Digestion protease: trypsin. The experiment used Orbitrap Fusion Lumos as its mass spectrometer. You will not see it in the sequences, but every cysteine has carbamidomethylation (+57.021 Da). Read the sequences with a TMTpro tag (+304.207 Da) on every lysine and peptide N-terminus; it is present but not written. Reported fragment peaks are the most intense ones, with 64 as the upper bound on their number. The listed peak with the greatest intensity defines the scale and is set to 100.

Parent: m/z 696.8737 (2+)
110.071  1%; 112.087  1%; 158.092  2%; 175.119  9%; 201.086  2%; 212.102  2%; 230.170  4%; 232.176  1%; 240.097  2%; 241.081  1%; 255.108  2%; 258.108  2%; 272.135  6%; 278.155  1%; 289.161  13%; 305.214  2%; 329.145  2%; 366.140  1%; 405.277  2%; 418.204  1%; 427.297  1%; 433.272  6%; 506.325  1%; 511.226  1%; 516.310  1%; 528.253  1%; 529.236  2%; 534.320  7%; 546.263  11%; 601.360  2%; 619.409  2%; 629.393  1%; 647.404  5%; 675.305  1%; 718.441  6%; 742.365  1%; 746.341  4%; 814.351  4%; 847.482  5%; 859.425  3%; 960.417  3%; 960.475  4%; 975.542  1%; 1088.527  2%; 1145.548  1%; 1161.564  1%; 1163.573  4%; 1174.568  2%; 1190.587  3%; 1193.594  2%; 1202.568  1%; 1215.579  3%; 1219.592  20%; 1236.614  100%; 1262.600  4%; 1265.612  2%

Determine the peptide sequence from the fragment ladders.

In neutral form, the 2+ precursor at m/z 696.8737 has a mass of 1391.733 Da.

From a start of water plus a proton (19.018), the y ions read from the C-terminal end:
y1 175.119: +156.101 = R
y2 289.161: +114.042 = N
y3 418.204: +129.043 = E
y4 546.263: +128.059 = Q
y5 675.305: +129.042 = E
y6 746.341: +71.036 = A
y7 859.425: +113.084 = L/I
y8 960.475: +101.050 = T
Remaining mass between the last y ion and MH+: 432.27 = Q with the terminal +304.21

Series: b; read from: N-terminus; start: a proton (1.007):
b1 433.272: +432.265 = Q with the terminal +304.21
b2 534.320: +101.048 = T
b3 647.404: +113.084 = L/I
b4 718.441: +71.037 = A
b5 847.482: +129.041 = E
b6 975.542: +128.060 = Q
Beyond the last b ion, up to the whole peptide (MH+, less water): 399.19 = unidentified residues

For the matched peptide, QTIAEQENR, the calculated mass is 1391.733 Da. The masses do not tell L from I, so that choice is not read from the ladders.

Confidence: high, 99%
Labelled peaks: [(112.087, "imm R-17"), (158.092, "y1-17"), (175.119, "y1"), (272.135, "y2-17"), (289.161, "y2"), (305.214, "intact tag"), (329.145, "internal AEQ"), (405.277, "a1"), (418.204, "y3"), (433.272, "b1"), (506.325, "a2"), (516.310, "b2-18"), (528.253, "y4-18"), (529.236, "y4-17"), (534.320, "b2"), (546.263, "y4"), (619.409, "a3"), (629.393, "b3-18"), (647.404, "b3"), (675.305, "y5"), (718.441, "b4"), (746.341, "y6"), (847.482, "b5"), (859.425, "y7"), (960.475, "y8"), (975.542, "b6")]